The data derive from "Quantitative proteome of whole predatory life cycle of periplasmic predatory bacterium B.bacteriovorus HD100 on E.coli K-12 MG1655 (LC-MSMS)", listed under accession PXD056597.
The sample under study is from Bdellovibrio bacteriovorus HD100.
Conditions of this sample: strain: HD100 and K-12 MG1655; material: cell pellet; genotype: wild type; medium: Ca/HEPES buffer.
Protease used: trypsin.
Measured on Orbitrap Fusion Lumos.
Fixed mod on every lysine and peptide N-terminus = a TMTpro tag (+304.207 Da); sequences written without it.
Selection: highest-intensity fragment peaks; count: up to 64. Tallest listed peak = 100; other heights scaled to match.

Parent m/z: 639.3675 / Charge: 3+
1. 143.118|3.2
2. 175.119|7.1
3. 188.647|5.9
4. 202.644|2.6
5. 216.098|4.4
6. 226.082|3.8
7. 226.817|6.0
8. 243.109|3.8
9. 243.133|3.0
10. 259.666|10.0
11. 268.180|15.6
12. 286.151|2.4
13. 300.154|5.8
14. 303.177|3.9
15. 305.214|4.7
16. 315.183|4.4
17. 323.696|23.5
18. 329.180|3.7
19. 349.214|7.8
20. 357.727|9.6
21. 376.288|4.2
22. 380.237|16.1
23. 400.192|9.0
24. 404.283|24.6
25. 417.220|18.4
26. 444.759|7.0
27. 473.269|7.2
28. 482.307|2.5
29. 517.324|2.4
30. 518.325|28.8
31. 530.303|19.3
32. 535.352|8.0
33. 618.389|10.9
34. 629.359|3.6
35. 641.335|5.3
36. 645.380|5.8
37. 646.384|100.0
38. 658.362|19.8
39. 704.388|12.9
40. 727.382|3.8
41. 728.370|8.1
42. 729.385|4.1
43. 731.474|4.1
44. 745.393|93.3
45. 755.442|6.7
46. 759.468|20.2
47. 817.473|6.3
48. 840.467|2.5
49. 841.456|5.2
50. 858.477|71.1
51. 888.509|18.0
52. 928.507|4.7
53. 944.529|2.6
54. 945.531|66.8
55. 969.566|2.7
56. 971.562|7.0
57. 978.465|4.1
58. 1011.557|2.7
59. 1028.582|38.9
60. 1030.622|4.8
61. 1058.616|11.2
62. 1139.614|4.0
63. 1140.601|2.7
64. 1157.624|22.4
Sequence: VNQLEGIISQINQR - 99%
PTMs: only the fixed ones
Chemical formula: C76[13C]7H143N23[15N]2O26
Protein match: DUF4189 domain-containing protein (Bd2553, Q6MK59)
Protein's organism: Bdellovibrio bacteriovorus
Observed mass: 1915.081 Da
What each peak is: b3 at 646.384 | y6 at 745.393 | y7 at 858.477 | b6 at 945.531 | y9 at 1028.582 | b2 at 518.325 | b1 at 404.283 | y10 at 1157.624 | b4 at 759.468 | y5 at 658.362 | y4 at 530.303 | y3 at 417.220 | b5 at 888.509 | b7 at 1058.616 | a3 at 618.389 | y3-17 at 400.192 | y6-17 at 728.370 | y1 at 175.119 | y8 at 971.562 | internal-LEG at 300.154 | y5-17 at 641.335 | y7-17 at 841.456 | a7 at 1030.622 | tag ion at 305.214 | b6-17 at 928.507 | internal-SQ at 216.098 | a1 at 376.288 | a4 at 731.474 | y10-18 at 1139.614 | y2 at 303.177 | internal-NQ at 243.109 | y6-18 at 727.382 | internal-ISQ at 329.180 | b3-17 at 629.359 | internal-LE at 243.133 | y10-17 at 1140.601 | y9-17 at 1011.557 | y7-18 at 840.467 | y2-17 at 286.151